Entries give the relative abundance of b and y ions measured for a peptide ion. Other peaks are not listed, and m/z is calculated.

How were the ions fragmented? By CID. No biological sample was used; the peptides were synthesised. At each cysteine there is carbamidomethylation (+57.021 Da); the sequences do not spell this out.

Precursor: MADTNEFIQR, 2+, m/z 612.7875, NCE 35
• 175.1190, 72 "y1"
• 203.0849, 130 "b2"
• 303.1775, 492 "y2"
• 318.1118, 159 "b3"
• 403.7114, 29 "y6++"
• 416.2616, 507 "y3"
• 419.1595, 174 "b4"
• 454.2352, 14 "y7++"
• 511.7487, 159 "y8++"
• 533.2025, 145 "b5"
• 547.2673, 174 "y9++"
• 563.3300, 883 "y4"
• 662.2450, 232 "b6"
• 692.3726, 463 "y5"
• 806.4155, 622 "y6"
• 809.3134, 174 "b7"
• 907.4632, 420 "y7"
• 922.3975, 232 "b8"
• 1022.4902, 999 "y8"
• 1050.4561, 174 "b9"
• 1093.5272, 217 "y9"

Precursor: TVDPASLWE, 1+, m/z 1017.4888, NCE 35
• 484.2402, 60 "b5"
• 534.2559, 20 "y4"
• 571.2722, 60 "b6"
• 684.3563, 739 "b7"
• 702.3457, 470 "y6"
• 817.3727, 290 "y7"
• 870.4356, 999 "b8"

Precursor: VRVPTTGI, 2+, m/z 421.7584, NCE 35
• 132.1019, 150 "y1"
• 189.1234, 509 "y2"
• 256.1768, 390 "b2"
• 290.1711, 340 "y3"
• 327.7003, 30 "b6++"
• 355.2452, 539 "b3"
• 356.2110, 549 "b7++"
• 372.2242, 20 "y7++"
• 391.2187, 270 "y4"
• 452.2980, 50 "b4"
• 488.2715, 460 "y5"
• 553.3456, 539 "b5"
• 587.3399, 609 "y6"
• 654.3933, 999 "b6"
• 711.4148, 939 "b7"
• 743.4410, 20 "y7"

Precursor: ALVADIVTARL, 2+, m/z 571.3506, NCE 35
• 185.1284, 30 "b2"
• 284.1969, 50 "b3"
• 288.2030, 50 "y2"
• 355.2340, 40 "b4"
• 359.2401, 150 "y3"
• 429.7558, 30 "y8++"
• 460.2878, 150 "y4"
• 470.2609, 480 "b5"
• 479.2900, 150 "y9++"
• 505.8033, 999 "b10++"
• 535.8320, 220 "y10++"
• 559.3562, 170 "y5"
• 583.3450, 80 "b6"
• 672.4403, 80 "y6"
• 682.4134, 120 "b7"
• 783.4611, 110 "b8"
• 787.4672, 80 "y7"
• 854.4982, 40 "b9"
• 858.5043, 130 "y8"
• 957.5728, 80 "y9"
• 1010.5993, 30 "b10"